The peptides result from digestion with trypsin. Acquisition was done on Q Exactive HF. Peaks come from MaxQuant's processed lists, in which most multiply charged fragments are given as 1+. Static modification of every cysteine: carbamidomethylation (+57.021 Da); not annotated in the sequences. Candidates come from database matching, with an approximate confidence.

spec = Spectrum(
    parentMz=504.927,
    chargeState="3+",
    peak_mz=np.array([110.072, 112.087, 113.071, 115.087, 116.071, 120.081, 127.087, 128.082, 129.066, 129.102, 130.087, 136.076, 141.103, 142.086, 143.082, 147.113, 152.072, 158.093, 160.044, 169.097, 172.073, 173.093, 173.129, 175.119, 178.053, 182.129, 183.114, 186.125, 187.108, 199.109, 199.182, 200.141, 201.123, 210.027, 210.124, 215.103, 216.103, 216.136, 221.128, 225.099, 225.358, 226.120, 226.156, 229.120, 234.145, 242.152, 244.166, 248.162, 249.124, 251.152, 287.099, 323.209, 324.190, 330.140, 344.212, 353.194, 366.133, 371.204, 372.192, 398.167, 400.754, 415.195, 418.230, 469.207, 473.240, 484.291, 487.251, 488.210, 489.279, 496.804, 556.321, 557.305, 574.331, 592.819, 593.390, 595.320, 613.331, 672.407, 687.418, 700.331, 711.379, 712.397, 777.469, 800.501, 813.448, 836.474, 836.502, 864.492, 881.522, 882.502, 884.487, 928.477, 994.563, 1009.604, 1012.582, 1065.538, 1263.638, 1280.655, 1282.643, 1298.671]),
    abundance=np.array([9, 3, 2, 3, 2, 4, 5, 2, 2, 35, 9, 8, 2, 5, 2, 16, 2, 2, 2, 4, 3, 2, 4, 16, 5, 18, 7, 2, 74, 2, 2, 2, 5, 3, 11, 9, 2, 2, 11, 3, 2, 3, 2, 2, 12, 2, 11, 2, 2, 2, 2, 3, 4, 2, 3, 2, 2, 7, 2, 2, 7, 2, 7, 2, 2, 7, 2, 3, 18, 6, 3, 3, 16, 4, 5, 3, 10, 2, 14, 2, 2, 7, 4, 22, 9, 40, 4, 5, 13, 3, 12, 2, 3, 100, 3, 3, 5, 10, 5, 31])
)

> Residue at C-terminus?
K, lysine.

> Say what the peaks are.
y1 +K = 147.113, y2 +S = 234.145, y3 +H = 371.204, y4 +L = 484.291, y5 +E = 613.331, y6 +V = 712.397, y7 +T = 813.448, y8 +A = 884.487, y9 +K = 1012.582, y11²⁺ +GD = 592.819, y12 +N = 1298.671, b2 +DV = 215.103, b7 = 700.331, y1-H2O = 129.102, y1-NH3 = 130.087, y2-H2O = 216.136, y3-H2O = 353.194, y5-H2O = 595.320, y9-H2O = 994.563, y12-H2O = 1280.655, a2 = 187.108, int NGD = 287.099, int NGDK = 415.195, imm(H) = 110.072

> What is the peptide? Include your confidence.
DVNGDKATVELHSK
Estimated confidence: 0.99
Not ruled out: nothing close